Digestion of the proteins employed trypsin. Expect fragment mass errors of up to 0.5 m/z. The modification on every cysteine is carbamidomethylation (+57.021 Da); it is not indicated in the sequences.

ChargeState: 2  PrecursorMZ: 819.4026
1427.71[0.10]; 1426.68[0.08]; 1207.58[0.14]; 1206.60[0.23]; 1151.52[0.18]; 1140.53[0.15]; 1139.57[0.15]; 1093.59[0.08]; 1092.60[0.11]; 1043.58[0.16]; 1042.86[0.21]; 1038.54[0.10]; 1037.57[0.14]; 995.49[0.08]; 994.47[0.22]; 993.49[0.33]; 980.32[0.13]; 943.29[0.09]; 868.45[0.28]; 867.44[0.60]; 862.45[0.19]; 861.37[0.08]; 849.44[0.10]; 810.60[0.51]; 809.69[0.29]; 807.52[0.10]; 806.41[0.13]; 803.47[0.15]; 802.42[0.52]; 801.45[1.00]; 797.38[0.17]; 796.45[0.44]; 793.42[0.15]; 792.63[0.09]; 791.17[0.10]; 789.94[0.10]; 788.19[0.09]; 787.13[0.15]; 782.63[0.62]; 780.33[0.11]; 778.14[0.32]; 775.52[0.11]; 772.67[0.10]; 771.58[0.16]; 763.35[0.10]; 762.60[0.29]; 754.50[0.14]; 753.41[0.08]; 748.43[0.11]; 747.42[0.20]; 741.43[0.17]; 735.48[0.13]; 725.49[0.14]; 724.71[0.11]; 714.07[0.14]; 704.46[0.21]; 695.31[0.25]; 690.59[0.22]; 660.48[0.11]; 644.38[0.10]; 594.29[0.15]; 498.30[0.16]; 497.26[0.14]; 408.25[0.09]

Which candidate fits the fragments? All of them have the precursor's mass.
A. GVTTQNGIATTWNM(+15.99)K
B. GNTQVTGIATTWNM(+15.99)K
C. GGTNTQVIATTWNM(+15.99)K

Best fit: A
Compare the matched b and y ions: 13 for A, 10 for B and 11 for C.

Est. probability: 99%
Peak identities:
mz,ion
867.44,y7
810.60,parent-H2O^2
796.45,y6
868.45,y7+i
695.31,y5
1151.52,y10
741.43,y13^2
797.38,y6+i
771.58,b8
594.29,y4
1037.57,y9
980.32,y8
791.17,y14^2
1038.54,y9+i
849.44,y7-H2O
772.67,b8+i
408.25,y3
753.41,b8-H2O